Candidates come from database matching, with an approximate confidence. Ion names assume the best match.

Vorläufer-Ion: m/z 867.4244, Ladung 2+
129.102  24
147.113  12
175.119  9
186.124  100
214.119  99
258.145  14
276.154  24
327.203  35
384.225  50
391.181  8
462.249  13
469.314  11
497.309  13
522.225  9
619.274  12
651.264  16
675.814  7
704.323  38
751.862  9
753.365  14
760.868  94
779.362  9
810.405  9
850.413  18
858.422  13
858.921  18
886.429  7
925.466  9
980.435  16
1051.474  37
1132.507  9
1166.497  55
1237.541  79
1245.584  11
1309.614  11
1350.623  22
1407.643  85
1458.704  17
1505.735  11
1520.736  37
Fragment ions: y1-H2O 129.102, y1 147.113, a2 186.124, b2 214.119, y2-H2O 258.145, y2 276.154, b3 327.203, b4 384.225, y3 391.181, a5 469.314, b5 497.309, y4 522.225, y11^2 619.274, y5 651.264, y12^2 675.814, y13^2 704.323, y14-H2O^2 751.862, y14^2 760.868, y6 779.362, y15^2 810.405, precursor-H2O^2 858.422, precursor-H2O^2 13C 858.921, y8 980.435, y9 1051.474, y10 1166.497, y11 1237.541, y12 1350.623, y13 1407.643, b14 1458.704, y14 1520.736
Best match: NVLGLADANSKEMDEK, probability 0.99
PTMs: none | Formula: C71H120N20O28S | Explained intensity: 90% | Bond coverage: 14 of 15 | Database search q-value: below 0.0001 | Protein match: CTP synthase (pyrG, F0RH17) | Protein's organism: Cellulophaga lytica

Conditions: The study covers Cellulophaga lytica and Pseudosulfitobacter pseudonitzschiae. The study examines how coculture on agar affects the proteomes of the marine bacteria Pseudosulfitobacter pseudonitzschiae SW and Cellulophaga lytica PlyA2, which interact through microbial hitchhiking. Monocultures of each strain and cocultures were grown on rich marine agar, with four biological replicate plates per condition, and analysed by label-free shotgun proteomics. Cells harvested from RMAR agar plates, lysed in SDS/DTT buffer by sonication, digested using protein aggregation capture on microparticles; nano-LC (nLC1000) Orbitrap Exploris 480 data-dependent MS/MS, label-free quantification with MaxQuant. Sample details: material: cells from agar colonies; medium: RMAR agar (1.2% agar). The digest was prepared with trypsin. The spectra come from Orbitrap Exploris 480, and fragmentation was by HCD.